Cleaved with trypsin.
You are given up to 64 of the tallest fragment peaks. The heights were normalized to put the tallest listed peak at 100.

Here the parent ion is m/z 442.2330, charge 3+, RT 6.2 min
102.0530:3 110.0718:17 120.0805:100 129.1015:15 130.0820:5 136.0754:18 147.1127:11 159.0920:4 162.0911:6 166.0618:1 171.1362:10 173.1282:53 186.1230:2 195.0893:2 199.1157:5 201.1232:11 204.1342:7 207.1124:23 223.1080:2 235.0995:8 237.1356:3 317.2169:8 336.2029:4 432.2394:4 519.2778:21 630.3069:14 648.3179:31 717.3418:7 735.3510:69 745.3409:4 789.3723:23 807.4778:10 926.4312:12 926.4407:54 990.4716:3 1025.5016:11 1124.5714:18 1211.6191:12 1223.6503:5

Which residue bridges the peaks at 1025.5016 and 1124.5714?
The step is 99.0698; valine (V) has residue mass 99.0684 and matches it.

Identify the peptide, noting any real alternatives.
{"TVVVHGGQDDLGK": "99%"}

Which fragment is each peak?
[(147.1127, "y1"), (204.1342, "y2"), (317.2169, "y3"), (789.3723, "y8"), (926.4312, "y9"), (1025.5016, "y10"), (1124.5714, "y11"), (201.1232, "b2"), (129.1015, "y1-18"), (186.1230, "y2-18"), (990.4716, "b10-18"), (173.1282, "a2"), (336.2029, "int VVH"), (110.0718, "immonium H")]

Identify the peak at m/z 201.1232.
m/z 201.1232, ion b2, the first 2 residues (TV), charge 1+.

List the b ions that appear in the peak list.
b2.